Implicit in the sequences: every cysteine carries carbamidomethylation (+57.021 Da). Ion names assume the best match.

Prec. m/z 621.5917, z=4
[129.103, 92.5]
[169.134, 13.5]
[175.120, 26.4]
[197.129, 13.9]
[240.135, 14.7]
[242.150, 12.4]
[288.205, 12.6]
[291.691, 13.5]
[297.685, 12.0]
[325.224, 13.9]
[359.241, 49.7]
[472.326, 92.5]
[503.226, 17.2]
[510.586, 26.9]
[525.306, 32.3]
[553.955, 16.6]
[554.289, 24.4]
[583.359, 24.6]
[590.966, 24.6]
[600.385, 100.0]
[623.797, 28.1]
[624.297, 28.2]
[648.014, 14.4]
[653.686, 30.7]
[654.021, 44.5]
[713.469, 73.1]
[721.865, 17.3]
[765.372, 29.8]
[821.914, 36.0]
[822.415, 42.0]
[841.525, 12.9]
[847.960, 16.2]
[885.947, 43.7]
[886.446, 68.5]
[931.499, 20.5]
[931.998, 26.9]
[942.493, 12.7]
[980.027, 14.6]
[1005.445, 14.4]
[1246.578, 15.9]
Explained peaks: 175.120 is y1; 288.205 is y2; 359.241 is y3; 472.326 is y4; 600.385 is y5; 713.469 is y6; 841.525 is y7; 931.499 is y16++; 980.027 is y17++; 653.686 is y17+++; 525.306 is b5; 765.372 is b14++; 510.586 is b14+++; 821.914 is b15++; 885.947 is b16++; 590.966 is b16+++; 942.493 is b17++; 583.359 is y5-NH3; 169.134 is int. PV-CO; 197.129 is int. PV; 242.150 is int. LQ; 325.224 is int. KPV; 654.021 is y17+++ isotope; 822.415 is b15++ isotope; 886.446 is b16++ isotope; 931.998 is y16++ isotope
Sequence: AEKPVPPASHRDEDLQLQLALR [very likely]
Formula: C108H179N33O34; Mass error: +3.4 ppm; Explained intensity: 73%; Cleavages seen: 10 of 21; Source protein: Epsin-3 (EPN3, Q9H201); Protein positions: 225-246; Organism: Homo sapiens; Measured neutral mass: 2482.338 Da; Order taken from the database: A1-V5, P7-D14

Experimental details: Source organism: Homo sapiens. Spectra were acquired by HCD fragmentation.